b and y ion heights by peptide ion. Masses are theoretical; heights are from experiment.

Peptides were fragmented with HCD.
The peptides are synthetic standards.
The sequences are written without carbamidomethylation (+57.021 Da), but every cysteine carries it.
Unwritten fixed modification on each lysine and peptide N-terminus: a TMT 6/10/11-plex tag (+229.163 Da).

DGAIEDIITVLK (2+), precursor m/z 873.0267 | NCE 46
345.197 27 b(1)
376.276 25 y(1)
402.219 26 b(2)
473.256 53 b(3)
489.360 16 y(2)
586.340 21 b(4)
588.428 7 y(3)
689.476 8 y(4)
715.382 16 b(5)
802.560 3 y(5)
830.409 100 b(6)
943.493 17 b(7)
1056.578 5 b(8)
1157.625 1 b(9)

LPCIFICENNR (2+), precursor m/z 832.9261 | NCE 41
175.119 43 y(1)
289.162 13 y(2)
343.254 100 b(1)
403.205 37 y(3)
440.307 3 b(2)
532.247 11 y(4)
600.338 32 b(3)
692.278 23 y(5)
713.422 33 b(4)
805.362 19 y(6)
860.490 26 b(5)
952.431 33 y(7)
973.574 7 b(6)
1065.515 17 y(8)
1133.605 3 b(7)
1225.545 18 y(9)
1322.598 73 y(10)

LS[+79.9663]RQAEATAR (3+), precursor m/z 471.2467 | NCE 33
175.119 90 y(1)
246.156 14 y(2)
333.681 4 b(3)^2+
343.254 12 b(1)
347.204 27 y(3)
397.710 11 b(4)^2+
418.241 100 y(4)
451.744 38 y(8)^2+
497.750 7 b(6)^2+
533.268 4 b(7)^2+
547.283 66 y(5)
583.792 7 b(8)^2+
618.321 47 y(6)
746.379 34 y(7)

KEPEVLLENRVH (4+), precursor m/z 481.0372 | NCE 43
156.077 19 y(1)
255.145 3 y(2)
263.148 1 y(4)^2+
294.218 6 b(1)^2+
358.739 31 b(2)^2+
407.265 10 b(3)^2+
411.246 1 y(3)
471.787 100 b(4)^2+
521.321 19 b(5)^2+
525.289 10 y(4)
577.863 5 b(6)^2+
587.428 1 b(1)
654.332 10 y(5)
716.471 1 b(2)
767.416 7 y(6)
880.500 1 y(7)
942.566 2 b(4)

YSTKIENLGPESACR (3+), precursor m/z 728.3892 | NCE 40
175.119 94 y(1)
335.150 12 y(2)
393.234 39 b(1)
406.187 16 y(3)
469.789 53 b(4)^2+
480.266 23 b(2)
493.219 65 y(4)
526.331 28 b(5)^2+
581.313 16 b(3)
590.853 58 b(6)^2+
647.874 100 b(7)^2+
704.416 39 b(8)^2+
719.314 35 y(6)
732.927 68 b(9)^2+
776.336 85 y(7)
781.453 15 b(10)^2+
845.974 19 b(11)^2+
889.420 34 y(8)
895.967 20 y(14)^2+
938.571 8 b(4)
1003.463 49 y(9)
1005.024 22 b(14)^2+
1132.505 36 y(10)
1245.589 24 y(11)

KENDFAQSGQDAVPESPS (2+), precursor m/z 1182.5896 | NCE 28
203.103 5 y(2)
290.135 10 y(3)
516.230 51 y(5)
587.428 1 b(1)
615.298 3 y(6)
782.412 2 b(10)^2+
839.925 21 b(11)^2+
875.444 40 b(12)^2+
924.978 100 b(13)^2+
945.541 4 b(4)
1038.026 10 b(15)^2+
1081.542 12 b(16)^2+
1092.609 1 b(5)
1130.068 2 b(17)^2+
1163.646 2 b(6)
1291.705 3 b(7)
1378.737 1 b(8)
1749.881 2 b(12)
1848.949 8 b(13)

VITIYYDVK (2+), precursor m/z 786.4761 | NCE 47
329.239 100 b(1)
376.276 32 y(1)
442.323 40 b(2)
475.344 31 y(2)
543.370 35 b(3)
590.371 5 y(3)
656.454 7 b(4)
753.434 4 y(4)
819.518 3 b(5)
916.498 3 y(5)
1097.608 2 b(7)